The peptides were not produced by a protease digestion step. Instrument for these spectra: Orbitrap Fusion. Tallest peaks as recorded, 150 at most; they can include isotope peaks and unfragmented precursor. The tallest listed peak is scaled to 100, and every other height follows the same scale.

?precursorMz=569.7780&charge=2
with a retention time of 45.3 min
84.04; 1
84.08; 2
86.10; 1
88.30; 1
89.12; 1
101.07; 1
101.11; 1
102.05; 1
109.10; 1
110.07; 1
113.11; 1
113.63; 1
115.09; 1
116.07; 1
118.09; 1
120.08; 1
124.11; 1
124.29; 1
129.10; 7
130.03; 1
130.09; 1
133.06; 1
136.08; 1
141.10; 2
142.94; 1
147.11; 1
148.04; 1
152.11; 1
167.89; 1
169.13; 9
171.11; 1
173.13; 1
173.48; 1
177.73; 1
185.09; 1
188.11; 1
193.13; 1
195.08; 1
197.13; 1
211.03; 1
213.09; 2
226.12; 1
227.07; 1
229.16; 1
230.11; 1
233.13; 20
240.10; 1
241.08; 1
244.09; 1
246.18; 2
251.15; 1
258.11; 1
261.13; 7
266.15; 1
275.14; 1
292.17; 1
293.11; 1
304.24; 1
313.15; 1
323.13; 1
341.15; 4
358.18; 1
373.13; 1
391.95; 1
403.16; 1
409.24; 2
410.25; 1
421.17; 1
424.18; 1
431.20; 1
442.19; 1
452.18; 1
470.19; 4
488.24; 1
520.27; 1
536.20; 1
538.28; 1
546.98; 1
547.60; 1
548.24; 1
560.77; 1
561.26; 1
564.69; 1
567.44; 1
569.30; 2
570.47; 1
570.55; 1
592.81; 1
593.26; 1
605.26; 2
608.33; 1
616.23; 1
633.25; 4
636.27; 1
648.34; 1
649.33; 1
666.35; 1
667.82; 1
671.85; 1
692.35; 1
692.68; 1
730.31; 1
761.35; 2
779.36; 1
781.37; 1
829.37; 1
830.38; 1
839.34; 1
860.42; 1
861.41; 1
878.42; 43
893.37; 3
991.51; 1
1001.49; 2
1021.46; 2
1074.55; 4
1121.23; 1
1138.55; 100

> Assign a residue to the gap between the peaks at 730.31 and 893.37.
The interval measures 163.06 and matches tyrosine (Y), residue mass 163.06.

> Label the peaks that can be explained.
Imm-K-NH3 84.08; Imm-L/I 86.10; Imm-Q 101.07; Imm-K 101.11; Imm-E 102.05; y1 118.09; Imm-Y 136.08; b2-CH4SO 197.13; y2-NH3 229.16; a2 233.13; y2 246.18; b2 261.13; int. PDQ 341.15; b3 358.18; int. DQE 373.13; int. QEY-H2O 403.16; y3 409.24; y3 M+1 410.25; int. QEY 421.17; y7-NH3++ 431.20; int. PDQE 470.19; y4-H2O 520.27; int. DQEY 536.20; parent-H2O++ 560.77; parent-NH3++ 561.26; int. PDQEY 633.25; y5-H2O 648.34; y5-NH3 649.33; y5 666.35; b6 730.31; int. PDQEYK 761.35; y6 781.37; b7-CH4SO 829.37; b7-CH4SO M+1 830.38; y7-H2O 860.42; y7-NH3 861.41; y7 878.42; b7 893.37; y8 991.51; b8 1021.46; parent 1138.55

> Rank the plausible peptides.
  M(+15.99)LPDQEYKV, 0.99